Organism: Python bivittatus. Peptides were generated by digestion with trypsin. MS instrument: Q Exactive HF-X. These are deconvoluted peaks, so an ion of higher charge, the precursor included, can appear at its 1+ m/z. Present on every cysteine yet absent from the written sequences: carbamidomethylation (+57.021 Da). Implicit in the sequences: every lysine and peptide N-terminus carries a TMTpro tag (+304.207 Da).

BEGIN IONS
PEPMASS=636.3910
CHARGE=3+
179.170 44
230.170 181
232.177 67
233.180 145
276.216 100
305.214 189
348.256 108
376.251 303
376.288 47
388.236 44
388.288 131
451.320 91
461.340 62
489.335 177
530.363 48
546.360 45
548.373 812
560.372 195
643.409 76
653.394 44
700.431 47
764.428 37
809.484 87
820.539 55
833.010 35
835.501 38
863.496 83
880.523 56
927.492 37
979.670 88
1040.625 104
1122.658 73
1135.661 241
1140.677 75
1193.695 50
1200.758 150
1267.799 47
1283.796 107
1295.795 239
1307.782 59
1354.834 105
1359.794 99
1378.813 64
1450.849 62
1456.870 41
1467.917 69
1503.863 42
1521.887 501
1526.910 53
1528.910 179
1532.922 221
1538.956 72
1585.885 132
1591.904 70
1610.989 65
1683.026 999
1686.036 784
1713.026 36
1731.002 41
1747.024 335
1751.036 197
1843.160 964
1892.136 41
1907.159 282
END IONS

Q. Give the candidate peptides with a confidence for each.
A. ALAM(+15.99)GYKPK
Assignment confidence: secure
Other candidates: n/a

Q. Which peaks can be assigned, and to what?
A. {"305.21": "intact tag", "348.26": "a1", "376.25": "b1", "451.32": "y1", "461.34": "a2", "489.34": "b2", "530.36": "y2-H2O", "548.37": "y2", "560.37": "b3", "643.41": "b4-CH4SO", "653.39": "int(GYK)", "700.43": "b5-CH4SO", "764.43": "b5", "863.50": "b6-CH4SO", "927.49": "b6", "1200.76": "y5", "1283.80": "y6-CH4SO", "1295.80": "b7-CH4SO", "1354.83": "y7-CH4SO", "1359.79": "b7", "1467.92": "y8-CH4SO", "1907.16": "precursor"}

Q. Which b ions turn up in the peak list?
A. b1, b2, b3, b5, b6 and b7.

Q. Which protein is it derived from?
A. Trifunctional enzyme subunit beta, mitochondrial (HADHB, A0A9F2QAJ6), residues 325 to 333.

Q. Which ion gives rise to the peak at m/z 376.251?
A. Peak at m/z 376.251, assigned b1: the first residue (A), charge 1+.

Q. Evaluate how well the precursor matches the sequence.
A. The theoretical value, m/z 636.3917, yields a relative error of -1.1 ppm.